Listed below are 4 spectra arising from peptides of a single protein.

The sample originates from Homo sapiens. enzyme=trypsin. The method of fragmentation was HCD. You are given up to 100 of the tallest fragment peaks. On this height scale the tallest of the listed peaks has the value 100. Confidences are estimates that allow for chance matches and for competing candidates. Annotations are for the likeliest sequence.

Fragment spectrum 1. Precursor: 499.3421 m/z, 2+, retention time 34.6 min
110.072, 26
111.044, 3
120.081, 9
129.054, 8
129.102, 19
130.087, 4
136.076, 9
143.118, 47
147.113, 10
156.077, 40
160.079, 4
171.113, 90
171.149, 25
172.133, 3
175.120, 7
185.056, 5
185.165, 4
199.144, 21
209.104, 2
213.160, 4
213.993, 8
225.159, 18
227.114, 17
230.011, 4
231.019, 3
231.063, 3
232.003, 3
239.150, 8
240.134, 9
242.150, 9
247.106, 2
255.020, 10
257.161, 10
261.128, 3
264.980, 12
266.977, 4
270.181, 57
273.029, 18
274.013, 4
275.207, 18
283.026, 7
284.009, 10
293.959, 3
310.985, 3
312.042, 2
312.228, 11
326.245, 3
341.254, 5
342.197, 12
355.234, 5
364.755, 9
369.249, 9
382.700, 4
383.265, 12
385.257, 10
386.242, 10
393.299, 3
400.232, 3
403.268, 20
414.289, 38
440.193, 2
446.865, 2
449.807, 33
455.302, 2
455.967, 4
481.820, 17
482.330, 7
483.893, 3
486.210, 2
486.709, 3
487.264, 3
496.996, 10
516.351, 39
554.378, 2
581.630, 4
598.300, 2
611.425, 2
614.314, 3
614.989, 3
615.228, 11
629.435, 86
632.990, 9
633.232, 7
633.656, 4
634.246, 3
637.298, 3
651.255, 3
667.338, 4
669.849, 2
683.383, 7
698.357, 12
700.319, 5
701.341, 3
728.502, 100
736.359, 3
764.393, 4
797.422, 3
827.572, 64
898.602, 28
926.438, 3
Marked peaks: 147.113 y1; 275.207 y2; 403.268 y3; 516.351 y4; 629.435 y5; 728.502 y6; 364.755 y6^2; 827.572 y7; 414.289 y7^2; 898.602 y8; 449.807 y8^2; 171.113 b2; 270.181 b3; 369.249 b4; 482.330 b5; 129.102 y1-H2O; 130.087 y1-NH3; 385.257 y3-H2O; 386.242 y3-NH3; 143.118 a2; 341.254 a4; 171.149 int. VV-CO; 185.165 int. VL-CO; 199.144 int. VV; 213.160 int. VL; 242.150 int. IQ; 257.161 int. QK; 312.228 int. VVL; 326.245 int. VLI; 355.234 int. LIQ; 383.265 int. AVVL
ID: VAVVLIQKK, high, 99%

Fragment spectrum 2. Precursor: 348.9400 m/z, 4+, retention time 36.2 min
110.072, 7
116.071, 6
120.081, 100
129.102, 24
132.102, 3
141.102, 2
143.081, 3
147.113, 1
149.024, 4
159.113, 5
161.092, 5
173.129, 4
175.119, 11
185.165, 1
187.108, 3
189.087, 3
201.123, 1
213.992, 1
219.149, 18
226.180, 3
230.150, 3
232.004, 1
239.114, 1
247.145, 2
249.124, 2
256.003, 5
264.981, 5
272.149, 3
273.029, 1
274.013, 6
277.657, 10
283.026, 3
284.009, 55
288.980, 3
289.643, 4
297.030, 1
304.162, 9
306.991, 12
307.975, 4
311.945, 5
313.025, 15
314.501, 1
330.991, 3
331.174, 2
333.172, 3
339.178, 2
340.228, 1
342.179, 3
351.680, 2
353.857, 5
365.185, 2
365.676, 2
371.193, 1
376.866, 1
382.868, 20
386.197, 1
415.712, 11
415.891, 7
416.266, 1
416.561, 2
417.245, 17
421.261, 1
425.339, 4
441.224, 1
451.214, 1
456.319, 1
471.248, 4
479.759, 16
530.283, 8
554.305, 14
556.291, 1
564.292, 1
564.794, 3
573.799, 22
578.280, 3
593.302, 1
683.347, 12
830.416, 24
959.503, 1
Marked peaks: 175.119 y1; 304.162 y2; 417.245 y3; 554.305 y4; 277.657 y4^2; 683.347 y5; 342.179 y5^2; 830.416 y6; 415.712 y6^2; 479.759 y7^2; 530.283 y8^2; 353.857 y8^3; 573.799 y9^2; 382.868 y9^3; 415.891 y10^3; 247.145 b2; 333.172 y5-H2O^2; 471.248 y7-NH3^2; 564.794 y9-H2O^2; 219.149 a2; 159.113 int. VS-CO; 161.092 int. ST-CO; 187.108 int. VS; 189.087 int. ST; 230.150 int. TK; 110.072 Imm-H; 120.081 Imm-F
ID: FVSTKFEHLER, fairly high, 90%

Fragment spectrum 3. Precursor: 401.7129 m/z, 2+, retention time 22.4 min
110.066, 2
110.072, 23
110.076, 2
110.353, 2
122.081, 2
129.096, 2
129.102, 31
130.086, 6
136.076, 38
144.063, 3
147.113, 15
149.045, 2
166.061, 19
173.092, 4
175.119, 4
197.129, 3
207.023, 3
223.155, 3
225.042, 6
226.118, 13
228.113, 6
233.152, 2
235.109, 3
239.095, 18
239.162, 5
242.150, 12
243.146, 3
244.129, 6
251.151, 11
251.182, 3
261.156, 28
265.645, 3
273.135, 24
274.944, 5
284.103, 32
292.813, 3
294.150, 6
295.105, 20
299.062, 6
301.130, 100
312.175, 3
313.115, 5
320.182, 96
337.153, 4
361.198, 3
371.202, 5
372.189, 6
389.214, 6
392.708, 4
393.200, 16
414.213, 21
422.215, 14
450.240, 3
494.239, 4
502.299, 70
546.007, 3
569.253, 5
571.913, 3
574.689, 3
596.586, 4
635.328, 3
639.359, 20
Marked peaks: 147.113 y1; 261.156 y2; 389.214 y3; 502.299 y4; 639.359 y5; 320.182 y5^2; 301.130 b2; 414.213 b3; 129.102 y1-H2O; 130.086 y1-NH3; 243.146 y2-H2O; 244.129 y2-NH3; 371.202 y3-H2O; 372.189 y3-NH3; 273.135 a2; 392.708 precursor-H2O^2; 393.200 precursor-NH3^2; 223.155 int. HL-CO; 242.150 int. LQ; 251.151 int. HL; 110.072 Imm-H; 136.076 Imm-Y
ID: YHLQNK, high, 99%

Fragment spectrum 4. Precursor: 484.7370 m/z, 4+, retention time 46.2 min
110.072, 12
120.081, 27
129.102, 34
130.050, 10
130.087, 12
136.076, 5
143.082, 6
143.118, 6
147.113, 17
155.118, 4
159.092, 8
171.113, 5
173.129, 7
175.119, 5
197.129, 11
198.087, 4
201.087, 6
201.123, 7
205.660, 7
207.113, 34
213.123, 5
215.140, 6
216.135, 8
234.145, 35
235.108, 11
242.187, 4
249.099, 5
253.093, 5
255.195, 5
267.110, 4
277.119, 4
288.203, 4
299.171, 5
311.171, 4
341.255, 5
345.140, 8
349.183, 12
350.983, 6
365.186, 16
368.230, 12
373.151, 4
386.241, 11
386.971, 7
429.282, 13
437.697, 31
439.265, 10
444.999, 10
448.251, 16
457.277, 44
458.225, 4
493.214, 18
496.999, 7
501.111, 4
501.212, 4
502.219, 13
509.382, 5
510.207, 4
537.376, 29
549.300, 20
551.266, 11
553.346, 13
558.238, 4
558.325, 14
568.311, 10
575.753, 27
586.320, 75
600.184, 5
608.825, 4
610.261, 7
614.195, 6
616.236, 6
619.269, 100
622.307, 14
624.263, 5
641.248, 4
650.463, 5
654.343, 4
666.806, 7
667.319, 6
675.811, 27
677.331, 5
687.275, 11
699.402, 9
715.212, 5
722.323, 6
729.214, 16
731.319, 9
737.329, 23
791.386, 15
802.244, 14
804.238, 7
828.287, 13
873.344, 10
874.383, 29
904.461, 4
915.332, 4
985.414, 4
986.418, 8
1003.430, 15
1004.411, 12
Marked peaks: 147.113 y1; 234.145 y2; 365.186 y3; 551.266 y4; 622.307 y5; 737.329 y6; 874.383 y7; 437.697 y7^2; 1003.430 y8; 502.219 y8^2; 575.753 y9^2; 619.269 y10^2; 675.811 y11^2; 242.187 b2; 386.241 b4; 457.277 b5; 586.320 b6; 699.402 b7; 129.102 y1-H2O; 130.087 y1-NH3; 216.135 y2-H2O; 985.414 y8-H2O; 493.214 y8-H2O^2; 610.261 y10-H2O^2; 666.806 y11-H2O^2; 368.230 b4-H2O; 439.265 b5-H2O; 568.311 b6-H2O; 429.282 a5; 558.325 a6; 143.118 int. IG-CO; 171.113 int. IG; 173.129 int. LS-CO; 201.087 int. AE; 201.123 int. LS; 207.113 int. SF-CO; 235.108 int. SF; 249.099 int. EH-H2O; 253.093 int. HD; 267.110 int. EH; 277.119 int. FE; 345.140 int. GSAE; 373.151 int. DAW; 501.212 int. SFEH; 510.207 int. HDAW; 110.072 Imm-H; 120.081 Imm-F; 159.092 Imm-W
ID: KIGSAELSFEHDAWMSK, high, 99%

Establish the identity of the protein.
Trafficking protein particle complex subunit 11 (TRAPPC11, Q7Z392).

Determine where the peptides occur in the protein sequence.
VAVVLIQKK (135-143), KIGSAELSFEHDAWMSK (305-321), FVSTKFEHLER (894-904), YHLQNK (1034-1039).

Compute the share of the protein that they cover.
Coverage: 43 of 1133 residues, 4%.